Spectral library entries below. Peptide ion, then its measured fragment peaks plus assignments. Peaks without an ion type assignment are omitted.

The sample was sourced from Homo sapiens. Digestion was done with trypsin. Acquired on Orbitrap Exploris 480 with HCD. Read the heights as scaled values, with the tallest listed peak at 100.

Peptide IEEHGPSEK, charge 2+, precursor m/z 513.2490
129.102 56 y_1-H2O
130.086 38 y_1-NH3
147.113 49 y_1
215.139 67 a_2
243.134 49 b_2
258.145 19 y_2-H2O
327.664 24 y_6 2+
383.181 26 y_7-H2O 2+
392.186 18 y_7 2+
447.702 33 y_8-H2O 2+
456.709 22 y_8 2+
460.241 32 y_4
517.260 100 y_5
636.312 12 y_6-H2O
654.320 48 y_6
765.355 24 y_7-H2O
783.365 40 y_7
879.387 15 b_8
894.401 33 y_8-H2O
912.408 47 y_8
Conf.: near certain